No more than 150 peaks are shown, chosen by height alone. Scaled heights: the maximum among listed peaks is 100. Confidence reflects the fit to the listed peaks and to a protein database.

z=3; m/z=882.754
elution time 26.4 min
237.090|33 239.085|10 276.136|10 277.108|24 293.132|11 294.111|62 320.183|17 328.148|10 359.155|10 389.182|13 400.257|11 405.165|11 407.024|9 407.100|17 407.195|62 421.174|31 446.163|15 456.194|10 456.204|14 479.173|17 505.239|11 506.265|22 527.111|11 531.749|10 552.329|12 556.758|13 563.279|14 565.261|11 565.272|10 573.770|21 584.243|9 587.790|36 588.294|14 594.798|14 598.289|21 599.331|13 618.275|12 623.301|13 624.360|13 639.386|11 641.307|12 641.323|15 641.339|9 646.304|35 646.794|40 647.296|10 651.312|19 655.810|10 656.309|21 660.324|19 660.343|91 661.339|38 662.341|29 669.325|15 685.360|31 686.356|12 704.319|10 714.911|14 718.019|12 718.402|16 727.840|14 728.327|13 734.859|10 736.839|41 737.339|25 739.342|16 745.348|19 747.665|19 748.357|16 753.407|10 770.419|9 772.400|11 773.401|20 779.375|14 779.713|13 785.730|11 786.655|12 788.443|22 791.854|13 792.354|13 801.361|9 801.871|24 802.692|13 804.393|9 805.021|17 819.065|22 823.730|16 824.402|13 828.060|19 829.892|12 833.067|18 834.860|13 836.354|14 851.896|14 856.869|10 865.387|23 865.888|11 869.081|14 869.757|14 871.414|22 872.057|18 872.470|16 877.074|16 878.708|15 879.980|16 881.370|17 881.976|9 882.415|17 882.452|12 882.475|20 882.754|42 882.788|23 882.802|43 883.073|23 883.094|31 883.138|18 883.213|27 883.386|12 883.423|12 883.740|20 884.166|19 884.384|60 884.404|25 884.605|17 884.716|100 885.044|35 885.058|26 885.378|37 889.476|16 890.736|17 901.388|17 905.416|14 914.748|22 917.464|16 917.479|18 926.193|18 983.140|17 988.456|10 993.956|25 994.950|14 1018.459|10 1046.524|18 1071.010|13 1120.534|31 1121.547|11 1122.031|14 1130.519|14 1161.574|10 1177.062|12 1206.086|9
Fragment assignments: 660.343 -> y7, 294.111 -> y3, 407.195 -> y4, 882.754 -> prec+++, 736.839 -> b13++, 646.794 -> b12-NH3++, 587.790 -> y11++, 646.304 -> b12-H2O++, 237.090 -> y2, 1120.534 -> b20++, 421.174 -> YQE internal, 685.360 -> b6, 737.339 -> b13++ 13C, 993.956 -> b17++, 865.387 -> b15++, 506.265 -> y5, 788.443 -> y8, 573.770 -> b11++, 660.324 -> y12-H2O++, 917.479 -> y9, 1046.524 -> y10, 877.074 -> prec-NH3+++, 669.325 -> y12++, 1122.031 -> y21-NH3++, 1130.519 -> y21++, 779.375 -> y14++, 727.840 -> b13-H2O++, 588.294 -> y11++ 13C, 563.279 -> y6, 389.182 -> y4-H2O, 791.854 -> b14-H2O++, 792.354 -> b14-H2O++ 13C, 1071.010 -> b19++, 728.327 -> b13-NH3++, 829.892 -> y15++, 1177.062 -> b21++, 405.165 -> SSET internal, 772.400 -> b7, 565.261 -> b11-NH3++, 865.888 -> b15++ 13C, 856.869 -> b15-NH3++, 647.296 -> b12-NH3++ 13C, 988.456 -> b9, 770.419 -> y8-H2O
Ranking:
  ERTLNASSETGYYQEEKPGVIGSM | almost certain, 99%
Mods: none; Share of listed intensity explained: 36%; Backbone bonds with an ion: 17 of 23; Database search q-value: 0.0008; Species: Cicer arietinum; Precursor neutral mass: 2645.240 Da; Order taken from the database: E1-T3, L4-A6, S8-E9, S23-M24

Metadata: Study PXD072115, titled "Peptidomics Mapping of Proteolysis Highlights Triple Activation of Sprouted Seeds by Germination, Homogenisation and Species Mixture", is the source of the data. Instrument = timsTOF Pro.